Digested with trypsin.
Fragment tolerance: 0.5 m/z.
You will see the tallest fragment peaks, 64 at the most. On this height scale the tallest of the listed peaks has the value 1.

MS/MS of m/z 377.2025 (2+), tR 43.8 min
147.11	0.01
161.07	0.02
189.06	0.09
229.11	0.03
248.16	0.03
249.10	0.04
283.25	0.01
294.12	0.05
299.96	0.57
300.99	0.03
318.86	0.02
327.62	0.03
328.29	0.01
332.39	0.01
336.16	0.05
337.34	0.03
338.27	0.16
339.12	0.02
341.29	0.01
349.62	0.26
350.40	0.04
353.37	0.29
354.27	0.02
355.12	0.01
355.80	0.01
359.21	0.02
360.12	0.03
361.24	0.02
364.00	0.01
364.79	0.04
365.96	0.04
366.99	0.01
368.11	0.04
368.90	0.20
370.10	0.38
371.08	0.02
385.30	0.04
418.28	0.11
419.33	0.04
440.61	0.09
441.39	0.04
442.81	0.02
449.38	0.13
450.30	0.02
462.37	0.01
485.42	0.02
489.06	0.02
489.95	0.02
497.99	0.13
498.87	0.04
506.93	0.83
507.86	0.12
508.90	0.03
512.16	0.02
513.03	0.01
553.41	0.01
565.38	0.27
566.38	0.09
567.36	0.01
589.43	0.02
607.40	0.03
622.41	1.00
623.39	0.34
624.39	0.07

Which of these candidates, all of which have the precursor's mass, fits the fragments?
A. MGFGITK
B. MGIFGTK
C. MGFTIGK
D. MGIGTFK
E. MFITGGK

A, which is MGFGITK.

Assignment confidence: confident
Marked peaks: 189.06 -> b(2), 248.16 -> y(2), 336.16 -> b(3), 361.24 -> y(3), 418.28 -> y(4), 419.33 -> y(4) isotope, 565.38 -> y(5), 566.38 -> y(5) isotope, 607.40 -> b(6), 622.41 -> y(6), 623.39 -> y(6) isotope